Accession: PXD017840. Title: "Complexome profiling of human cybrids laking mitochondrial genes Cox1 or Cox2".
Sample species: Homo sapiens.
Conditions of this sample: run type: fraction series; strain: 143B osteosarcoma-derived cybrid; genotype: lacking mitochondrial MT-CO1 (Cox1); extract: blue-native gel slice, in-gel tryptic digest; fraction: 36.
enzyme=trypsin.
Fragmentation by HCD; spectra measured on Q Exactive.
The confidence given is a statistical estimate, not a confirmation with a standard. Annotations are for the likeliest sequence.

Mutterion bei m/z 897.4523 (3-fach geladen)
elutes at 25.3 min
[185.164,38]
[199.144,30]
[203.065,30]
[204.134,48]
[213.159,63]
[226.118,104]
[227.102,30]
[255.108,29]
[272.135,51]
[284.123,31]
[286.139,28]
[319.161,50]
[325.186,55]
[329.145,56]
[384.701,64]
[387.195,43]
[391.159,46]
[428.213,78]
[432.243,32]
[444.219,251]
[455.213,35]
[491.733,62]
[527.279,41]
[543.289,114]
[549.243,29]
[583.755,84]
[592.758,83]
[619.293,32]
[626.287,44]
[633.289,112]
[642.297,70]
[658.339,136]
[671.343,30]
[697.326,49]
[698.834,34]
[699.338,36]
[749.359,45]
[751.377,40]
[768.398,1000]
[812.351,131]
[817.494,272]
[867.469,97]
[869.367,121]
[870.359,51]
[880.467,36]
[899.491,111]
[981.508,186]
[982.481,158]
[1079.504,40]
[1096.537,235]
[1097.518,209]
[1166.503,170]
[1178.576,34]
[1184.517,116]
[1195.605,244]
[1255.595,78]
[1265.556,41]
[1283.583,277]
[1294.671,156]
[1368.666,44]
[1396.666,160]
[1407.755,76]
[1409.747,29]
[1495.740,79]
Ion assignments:
185.164 internal-VI-CO
199.144 internal-VV
203.065 internal-DS
213.159 internal-VI
226.118 internal-PQ
255.108 b2-NH3
272.135 b2
286.139 internal-DGI
325.186 internal-VPQ
329.145 internal-QEA
384.701 y7++
387.195 y3
428.213 internal-VVDN
444.219 y4
491.733 b9++
543.289 y5
549.243 b10++
583.755 b11-H2O++
592.758 b11++
626.287 b5
633.289 b12-H2O++
642.297 b12++
671.343 y6
697.326 b6
698.834 b13++
699.338 b13++ isotope
751.377 y7-NH3
768.398 y7
812.351 b7
867.469 y8
869.367 b8
981.508 y9
1079.504 y10-NH3
1096.537 y10
1166.503 b11-H2O
1178.576 y11-NH3
1184.517 b11
1195.605 y11
1255.595 a12
1265.556 b12-H2O
1283.583 b12
1294.671 y12
1368.666 a13
1396.666 b13
1407.755 y13
1495.740 b14
Leading candidate: DRPQEADGIDSVIVVDNVPQVGPDR (almost certain, 99%)
Mods: none
Monoisotopic mass: 2689.3307 Da
Mass error: +1.6 ppm
Backbone bonds with an ion: 19 of 24
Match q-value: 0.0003
Protein: Eukaryotic translation initiation factor 3 subunit B (EIF3B, P55884)
Protein positions: 175-199
Residues the ladder does not order: D1-R2, P3-E5, P23-R25